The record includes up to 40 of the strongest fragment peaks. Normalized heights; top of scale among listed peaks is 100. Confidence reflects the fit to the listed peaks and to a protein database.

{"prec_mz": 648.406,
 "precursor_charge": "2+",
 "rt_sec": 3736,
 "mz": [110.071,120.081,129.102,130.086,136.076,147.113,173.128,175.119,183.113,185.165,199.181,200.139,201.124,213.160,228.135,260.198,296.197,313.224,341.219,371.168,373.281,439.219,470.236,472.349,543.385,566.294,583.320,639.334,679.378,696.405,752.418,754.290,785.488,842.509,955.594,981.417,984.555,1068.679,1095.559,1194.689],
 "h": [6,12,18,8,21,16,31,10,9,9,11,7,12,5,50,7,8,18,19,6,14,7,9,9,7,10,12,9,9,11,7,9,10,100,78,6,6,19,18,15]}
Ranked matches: {"AGVILGNQAVLLK": "99%"}
Mods: none
Elemental formula: C59H106N16O16
Explained intensity: 62%
Bond coverage: 9 of 12
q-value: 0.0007
Measured neutral mass: 1294.797 Da
Fragment matches:
842.509 → y8
955.594 → y9
228.135 → b3
341.219 → b4
1068.679 → y10
129.102 → y1-H2O
313.224 → a4
147.113 → y1
373.281 → y3
785.488 → y7
185.165 → int. VI-CO
472.349 → y4
130.086 → y1-NH3
260.198 → y2
200.139 → a3
543.385 → y5
371.168 → int. GNQA
213.160 → int. VI

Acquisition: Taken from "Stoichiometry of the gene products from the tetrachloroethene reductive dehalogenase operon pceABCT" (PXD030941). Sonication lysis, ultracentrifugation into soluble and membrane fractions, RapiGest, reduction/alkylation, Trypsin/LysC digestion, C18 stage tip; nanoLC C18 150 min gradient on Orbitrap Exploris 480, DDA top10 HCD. The digestion used trypsin. Spectra from Orbitrap Exploris 480.